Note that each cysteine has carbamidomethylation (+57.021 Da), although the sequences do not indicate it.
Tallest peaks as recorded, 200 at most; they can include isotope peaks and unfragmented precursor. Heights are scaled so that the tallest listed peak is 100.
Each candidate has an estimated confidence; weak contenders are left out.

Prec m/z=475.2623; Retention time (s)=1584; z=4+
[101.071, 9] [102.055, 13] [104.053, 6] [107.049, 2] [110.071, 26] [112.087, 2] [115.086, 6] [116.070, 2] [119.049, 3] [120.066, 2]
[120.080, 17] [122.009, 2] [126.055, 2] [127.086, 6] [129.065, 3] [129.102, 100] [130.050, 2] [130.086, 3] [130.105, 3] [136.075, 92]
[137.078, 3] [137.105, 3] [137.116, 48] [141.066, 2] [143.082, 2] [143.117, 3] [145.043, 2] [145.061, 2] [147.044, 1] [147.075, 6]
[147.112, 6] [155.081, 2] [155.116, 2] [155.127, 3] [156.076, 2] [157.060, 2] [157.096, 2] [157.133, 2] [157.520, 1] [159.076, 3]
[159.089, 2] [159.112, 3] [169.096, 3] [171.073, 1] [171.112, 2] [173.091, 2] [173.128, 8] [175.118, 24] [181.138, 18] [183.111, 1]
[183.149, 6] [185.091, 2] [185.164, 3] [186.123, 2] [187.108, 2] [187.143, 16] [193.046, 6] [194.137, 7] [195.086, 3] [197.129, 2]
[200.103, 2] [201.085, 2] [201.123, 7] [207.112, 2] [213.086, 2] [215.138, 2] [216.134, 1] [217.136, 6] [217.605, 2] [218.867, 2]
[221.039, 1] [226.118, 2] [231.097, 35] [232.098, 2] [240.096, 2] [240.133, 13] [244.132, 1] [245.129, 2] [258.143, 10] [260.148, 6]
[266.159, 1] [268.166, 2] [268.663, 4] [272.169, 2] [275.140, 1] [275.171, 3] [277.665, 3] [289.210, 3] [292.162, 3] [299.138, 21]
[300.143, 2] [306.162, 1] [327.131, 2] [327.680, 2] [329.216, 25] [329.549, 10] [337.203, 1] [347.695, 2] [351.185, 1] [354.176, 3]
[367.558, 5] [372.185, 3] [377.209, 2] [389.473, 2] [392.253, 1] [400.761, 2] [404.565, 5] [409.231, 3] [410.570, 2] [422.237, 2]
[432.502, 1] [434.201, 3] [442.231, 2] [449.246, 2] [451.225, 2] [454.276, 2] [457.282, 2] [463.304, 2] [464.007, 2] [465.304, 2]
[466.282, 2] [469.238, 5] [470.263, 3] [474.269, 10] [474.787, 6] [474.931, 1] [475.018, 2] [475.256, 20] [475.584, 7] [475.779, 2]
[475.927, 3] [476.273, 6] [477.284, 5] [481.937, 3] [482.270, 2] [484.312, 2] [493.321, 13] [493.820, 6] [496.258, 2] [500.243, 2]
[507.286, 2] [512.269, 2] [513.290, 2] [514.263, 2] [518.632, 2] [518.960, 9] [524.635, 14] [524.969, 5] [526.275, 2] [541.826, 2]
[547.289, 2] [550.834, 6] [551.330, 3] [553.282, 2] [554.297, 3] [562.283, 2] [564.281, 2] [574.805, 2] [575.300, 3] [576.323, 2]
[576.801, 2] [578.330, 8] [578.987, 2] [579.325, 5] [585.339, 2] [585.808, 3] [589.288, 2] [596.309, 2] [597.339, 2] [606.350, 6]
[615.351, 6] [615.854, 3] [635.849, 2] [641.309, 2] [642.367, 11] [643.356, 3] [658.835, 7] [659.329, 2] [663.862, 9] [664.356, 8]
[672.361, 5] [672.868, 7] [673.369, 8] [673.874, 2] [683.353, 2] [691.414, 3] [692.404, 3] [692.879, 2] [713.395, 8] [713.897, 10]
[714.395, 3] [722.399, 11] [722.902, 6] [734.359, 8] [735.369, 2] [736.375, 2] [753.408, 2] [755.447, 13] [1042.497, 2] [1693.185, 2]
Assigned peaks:
102.055,Imm-E
112.087,Imm-R-NH3
136.075,Imm-Y
137.078,Imm-Y 13C
175.118,y1+
299.138,a2+
300.143,a2+ 13C
327.131,b2+
329.216,y8+++
329.549,y8+++ 13C
367.558,y9+++
392.253,y6-NH3++
400.761,y6++
410.570,y10+++
475.256,precursor++++
481.937,y12+++
482.270,y12+++ 13C
484.312,y8-H2O++
493.321,y8++
493.820,y8++ 13C
524.635,y13+++
524.969,y13+++ 13C
541.826,y9-H2O++
550.834,y9++
551.330,y9++ 13C
554.297,b4+
578.987,y14+++
606.350,y10-H2O++
615.351,y10++
615.854,y10++ 13C
663.862,y11-H2O++
664.356,y11-NH3++
672.868,y11++
673.369,y11++ 13C
673.874,y11++ 13C2
713.395,y12-H2O++
713.897,y12-H2O++ 13C
714.395,y12-H2O++ 13C2
722.399,y12++
722.902,y12++ 13C
Shortlist:
* YYKVDEN[Deamidated]GKISRLRR (confidence 99%)
Modifications: deamidation on N7
Molecular formula: C83H136N26O25
Calculated monoisotopic mass: 1897.0170 Da
Matched intensity: 34%
Source protein: Ubiquitin-ribosomal protein eS31 fusion protein (RPS27A, P62979)
Location: 105-119
Taxon: Homo sapiens
Residues whose order the peaks leave open: G8-K9, I10-R14

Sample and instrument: The material is from Homo sapiens. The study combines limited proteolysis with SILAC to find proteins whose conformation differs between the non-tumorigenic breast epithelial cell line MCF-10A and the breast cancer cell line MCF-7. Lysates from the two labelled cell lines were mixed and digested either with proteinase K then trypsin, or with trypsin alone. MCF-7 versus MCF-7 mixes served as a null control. Sample details: material: cell lysate; method: SILAC, Q Exactive; silac pair: MCF-10A vs MCF-7. The protease used was trypsin. Fragmented by HCD.